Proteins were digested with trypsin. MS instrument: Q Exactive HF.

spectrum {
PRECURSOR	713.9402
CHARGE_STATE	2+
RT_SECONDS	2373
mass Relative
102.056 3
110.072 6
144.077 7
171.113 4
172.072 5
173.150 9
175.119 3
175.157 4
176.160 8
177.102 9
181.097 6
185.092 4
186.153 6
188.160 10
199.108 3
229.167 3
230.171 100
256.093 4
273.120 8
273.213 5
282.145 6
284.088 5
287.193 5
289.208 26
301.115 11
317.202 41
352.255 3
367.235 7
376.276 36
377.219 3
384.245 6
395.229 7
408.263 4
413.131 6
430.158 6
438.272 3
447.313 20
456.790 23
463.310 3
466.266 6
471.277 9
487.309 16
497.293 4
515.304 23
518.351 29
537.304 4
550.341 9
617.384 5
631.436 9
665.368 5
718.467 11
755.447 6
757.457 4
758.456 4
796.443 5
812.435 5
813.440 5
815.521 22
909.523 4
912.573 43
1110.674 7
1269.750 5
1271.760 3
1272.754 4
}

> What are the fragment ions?
376.28 y1, 447.31 y2, 518.35 y3, 631.44 y4, 718.47 y5, 815.52 y6, 408.26 y6²⁺, 912.57 y7, 456.79 y7²⁺, 1110.67 y9, 317.20 b1, 515.30 b3, 796.44 b6, 909.52 b7, 497.29 b3-H2O, 289.21 a1, 487.31 a3, 171.11 internal-PT-CO, 181.10 internal-PT-H2O, 185.09 internal-PS, 199.11 internal-PT, 282.15 internal-PPS, 395.23 internal-PPSI, 466.27 internal-PPSIA, 537.30 internal-PPSIAA, 230.17 whole tag

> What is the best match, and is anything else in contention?
(tmt)-SPTPPSIAAK(tmt)
How sure: confident, 99%
Other candidates: n/a

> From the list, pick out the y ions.
y1, y2, y3, y4, y5, y6, y7 and y9.

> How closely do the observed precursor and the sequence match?
The error is +4.3 ppm, given a calculated m/z of 713.9371.